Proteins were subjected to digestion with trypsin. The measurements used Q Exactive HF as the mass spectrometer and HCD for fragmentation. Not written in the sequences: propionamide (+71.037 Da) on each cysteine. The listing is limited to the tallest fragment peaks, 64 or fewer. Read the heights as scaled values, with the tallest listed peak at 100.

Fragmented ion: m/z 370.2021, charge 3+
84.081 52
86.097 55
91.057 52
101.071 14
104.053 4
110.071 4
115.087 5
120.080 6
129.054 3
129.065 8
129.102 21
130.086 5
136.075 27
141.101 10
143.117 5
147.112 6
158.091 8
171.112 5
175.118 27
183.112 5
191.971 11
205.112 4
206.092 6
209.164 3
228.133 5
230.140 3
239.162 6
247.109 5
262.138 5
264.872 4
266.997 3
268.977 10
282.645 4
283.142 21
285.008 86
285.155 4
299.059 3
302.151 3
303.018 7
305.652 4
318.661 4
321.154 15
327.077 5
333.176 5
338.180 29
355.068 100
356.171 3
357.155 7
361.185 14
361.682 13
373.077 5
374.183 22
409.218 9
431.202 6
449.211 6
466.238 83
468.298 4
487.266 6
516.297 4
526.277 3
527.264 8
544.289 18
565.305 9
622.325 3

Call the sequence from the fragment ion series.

The precursor is at m/z 370.2021, its charge is 3+, and its neutral mass is 1107.584 Da.

y series from the C-terminal end, starting value H2O + H+ (19.018):
y1 175.118: +156.100 = R
y2 338.180: +163.062 = Y
y3 409.218: +71.038 = A
y4 466.238: +57.020 = G
y5 565.305: +99.067 = V
y6 622.325: +57.020 = G
Last y ion to MH+: 486.27 = a gap of unknown composition

b series, N-terminal end first, starting from the mass of a proton (1.007):
b ion 374.183: +373.176 = a gap of unknown composition
b ion 487.266: +113.083 = L/I
b ion 544.289: +57.023 = G

Reading, N- to C-terminus: [373.176 Da]LGVGAYR (unresolved stretches are given as masses). Each L may be isoleucine.

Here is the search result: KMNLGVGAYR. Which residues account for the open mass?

- KMN: calculated 373.178, observed 373.176
The peptide's calculated mass is 1107.586 Da.

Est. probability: 99%
Fragment matches: 175.118 y1; 338.180 y2; 409.218 y3; 205.112 y3^2; 466.238 y4; 565.305 y5; 622.325 y6; 374.183 b3; 487.266 b4; 544.289 b5; 158.091 y1-17; 321.154 y2-17; 449.211 y4-17; 356.171 b3-18; 357.155 b3-17; 526.277 b5-18; 527.264 b5-17; 516.297 a5; 228.133 VGA internal; 285.155 NLG internal; 84.081 imm. K-17; 86.097 imm. L/I; 104.053 imm. M; 136.075 imm. Y